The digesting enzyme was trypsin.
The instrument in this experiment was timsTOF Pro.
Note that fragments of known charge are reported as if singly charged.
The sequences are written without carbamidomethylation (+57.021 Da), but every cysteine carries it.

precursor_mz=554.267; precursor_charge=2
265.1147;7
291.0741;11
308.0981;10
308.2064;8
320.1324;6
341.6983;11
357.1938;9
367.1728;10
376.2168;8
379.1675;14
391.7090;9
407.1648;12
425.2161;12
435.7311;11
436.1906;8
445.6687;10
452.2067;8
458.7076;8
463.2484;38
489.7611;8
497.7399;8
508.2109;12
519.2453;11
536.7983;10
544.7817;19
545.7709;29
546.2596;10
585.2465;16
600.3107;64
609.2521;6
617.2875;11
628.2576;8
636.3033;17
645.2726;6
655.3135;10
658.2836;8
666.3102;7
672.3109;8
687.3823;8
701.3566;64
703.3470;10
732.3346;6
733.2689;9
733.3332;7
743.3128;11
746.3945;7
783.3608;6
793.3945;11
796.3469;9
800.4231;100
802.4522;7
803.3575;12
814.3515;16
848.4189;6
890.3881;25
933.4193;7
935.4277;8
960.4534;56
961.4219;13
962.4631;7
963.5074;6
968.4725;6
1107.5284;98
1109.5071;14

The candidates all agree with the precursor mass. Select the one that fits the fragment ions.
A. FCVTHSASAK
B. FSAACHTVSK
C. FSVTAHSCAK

Result: A, FCVTHSASAK.

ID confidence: secure
Assignments: y4 at 376.2168 | y8-H2O 2+ at 391.7090 | internal VTHS at 425.2161 | y5 at 463.2484 | y6 at 600.3107 | a5 at 617.2875 | b5 at 645.2726 | y7 at 701.3566 | y8 at 800.4231 | b7 at 803.3575 | b8 at 890.3881 | a9 at 933.4193 | y9 at 960.4534 | b9 at 961.4219 | p at 1107.5284